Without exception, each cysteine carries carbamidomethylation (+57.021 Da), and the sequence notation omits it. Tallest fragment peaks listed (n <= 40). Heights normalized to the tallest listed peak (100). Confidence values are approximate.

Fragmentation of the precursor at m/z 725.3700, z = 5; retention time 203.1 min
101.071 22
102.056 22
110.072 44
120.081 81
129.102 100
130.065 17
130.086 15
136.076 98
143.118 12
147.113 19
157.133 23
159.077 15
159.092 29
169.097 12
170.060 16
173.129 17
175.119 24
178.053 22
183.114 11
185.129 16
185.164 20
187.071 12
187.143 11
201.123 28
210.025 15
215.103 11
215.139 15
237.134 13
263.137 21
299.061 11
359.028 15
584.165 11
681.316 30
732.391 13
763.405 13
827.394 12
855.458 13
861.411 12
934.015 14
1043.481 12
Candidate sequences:
1. VHTVEDYQAIVDAEWN(+0.98)ILYDKLEKIHHSGAK	50%
2. VHTVEDYQAIVDAEWNILYDKLEKIHHSGAK with an M+1 precursor	10%
3. other	40%
Neutral mass: 3621.814 Da
What each peak is, taking the likeliest candidate:
147.113  y1
763.405  y13^2
934.015  y16^2
237.134  b2
681.316  b6
1043.481  b9
129.102  y1-18
130.086  y1-17
201.123  y2-17
732.391  y7-17
101.071  Q immonium
102.056  E immonium
110.072  H immonium
136.076  Y immonium
159.092  W immonium

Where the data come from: The analysed material came from Homo sapiens. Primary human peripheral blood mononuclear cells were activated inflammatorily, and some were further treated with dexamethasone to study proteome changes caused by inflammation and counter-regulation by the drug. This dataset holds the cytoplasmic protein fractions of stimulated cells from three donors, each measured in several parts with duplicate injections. Experimental condition: material: peripheral blood mononuclear cells; treatment: inflammatory stimulation; extract: cytoplasmic protein fraction; method: Q Exactive, shotgun LC-MS/MS. Digestion was done with trypsin. Peptide fragmentation: HCD.